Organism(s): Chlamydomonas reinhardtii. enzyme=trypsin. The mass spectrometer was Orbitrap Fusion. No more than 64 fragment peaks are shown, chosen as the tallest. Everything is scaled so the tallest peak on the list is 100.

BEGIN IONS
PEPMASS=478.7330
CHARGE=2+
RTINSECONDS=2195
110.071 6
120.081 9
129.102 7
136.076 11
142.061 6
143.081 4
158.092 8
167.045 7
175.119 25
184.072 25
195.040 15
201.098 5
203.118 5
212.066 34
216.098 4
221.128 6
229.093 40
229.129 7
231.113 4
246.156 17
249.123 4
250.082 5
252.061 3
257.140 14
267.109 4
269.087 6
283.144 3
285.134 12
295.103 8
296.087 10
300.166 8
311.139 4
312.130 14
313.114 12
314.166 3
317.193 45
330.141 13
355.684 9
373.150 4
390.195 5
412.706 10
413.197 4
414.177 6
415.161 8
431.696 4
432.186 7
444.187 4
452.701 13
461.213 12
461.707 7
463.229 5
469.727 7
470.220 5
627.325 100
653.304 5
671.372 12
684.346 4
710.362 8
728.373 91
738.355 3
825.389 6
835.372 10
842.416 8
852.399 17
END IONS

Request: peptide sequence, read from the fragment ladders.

The precursor at m/z 478.7330, charge 2+, has a neutral mass of 955.451 Da.

y series, C-terminal residue first, counted from water plus a proton (19.018):
y1 175.119: +156.101 = R
y2 246.156: +71.037 = A
y3 317.193: +71.037 = A
y5 627.325: +310.132 = maybe F + Y; order not shown
y6 728.373: +101.048 = T
y7 842.416: +114.043 = N
What is left from the last y ion to MH+: 114.04 = N

From the N-terminus, the b series, with one proton (1.007) as its origin:
b2 229.093: +228.086 = maybe M + P, or N + N; order not shown
b3 330.141: +101.048 = T

Combined: NNT<310.132>AAR. These steps give only the mass of each gap.

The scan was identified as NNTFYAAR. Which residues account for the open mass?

FY accounts for the 310.132 gap (calc. 310.132).
The whole peptide comes to 955.451 Da, against 955.451 measured.

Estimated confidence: secure, 99%
What each peak is: 120.081 -> Imm-F | 136.076 -> Imm-Y | 143.081 -> int(AA) | 158.092 -> y1-NH3 | 175.119 -> y1 | 201.098 -> a2 | 212.066 -> b2-NH3 | 216.098 -> int(NT) | 221.128 -> int(TF-CO) | 229.093 -> b2 | 229.129 -> y2-NH3 | 231.113 -> int(TF-H2O) | 246.156 -> y2 | 249.123 -> int(TF) | 283.144 -> int(FY-CO) | 300.166 -> y3-NH3 | 311.139 -> int(FY) | 312.130 -> b3-H2O | 313.114 -> b3-NH3 | 314.166 -> y5^2+ | 317.193 -> y3 | 330.141 -> b3 | 355.684 -> y6-H2O^2+ | 412.706 -> y7-H2O^2+ | 413.197 -> y7-NH3^2+ | 463.229 -> y4-NH3 | 469.727 -> precursor-H2O^2+ | 470.220 -> precursor-NH3^2+ | 627.325 -> y5 | 710.362 -> y6-H2O | 728.373 -> y6 | 825.389 -> y7-NH3 | 842.416 -> y7